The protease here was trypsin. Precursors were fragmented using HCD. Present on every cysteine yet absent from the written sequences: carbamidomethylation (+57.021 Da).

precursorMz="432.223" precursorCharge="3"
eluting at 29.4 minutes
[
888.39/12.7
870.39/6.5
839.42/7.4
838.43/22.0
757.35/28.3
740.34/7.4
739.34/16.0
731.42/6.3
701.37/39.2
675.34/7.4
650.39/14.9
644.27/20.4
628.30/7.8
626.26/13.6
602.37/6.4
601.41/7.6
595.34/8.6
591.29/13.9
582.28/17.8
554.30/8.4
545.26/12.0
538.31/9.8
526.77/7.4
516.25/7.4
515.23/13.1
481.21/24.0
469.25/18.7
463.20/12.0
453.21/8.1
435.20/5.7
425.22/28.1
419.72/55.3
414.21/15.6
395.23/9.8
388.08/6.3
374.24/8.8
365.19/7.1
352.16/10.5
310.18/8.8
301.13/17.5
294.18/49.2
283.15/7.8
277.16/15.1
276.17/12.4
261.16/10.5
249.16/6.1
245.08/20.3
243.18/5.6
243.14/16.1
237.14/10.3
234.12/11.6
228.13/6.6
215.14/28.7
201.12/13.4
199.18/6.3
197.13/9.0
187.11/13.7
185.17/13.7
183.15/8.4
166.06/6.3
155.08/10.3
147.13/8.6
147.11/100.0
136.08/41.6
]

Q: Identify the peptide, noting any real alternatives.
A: LEDVHYIMFK
Probability: 99%
Other contenders: none in contention

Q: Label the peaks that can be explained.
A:
imm. Y	136.08
y1	147.11
a2	215.14
VH internal	237.14
b2	243.14
ED internal	245.08
y2-H2O	276.17
y2-NH3	277.16
y2	294.18
HY internal	301.13
HYI internal	414.21
y6++	419.72
y3	425.22
y7++	469.25
EDVH internal	481.21
DVHY internal	515.23
y8++	526.77
y4	538.31
HYIM internal	545.26
y9-H2O++	582.28
y9++	591.29
y5	701.37
b6-H2O	739.34
b6	757.35
y6	838.43

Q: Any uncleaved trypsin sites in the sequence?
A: The peptide contains none.

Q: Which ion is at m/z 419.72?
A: The peak at m/z 419.72 belongs to y6++, i.e. the last 6 residues (HYIMFK), charge 2+.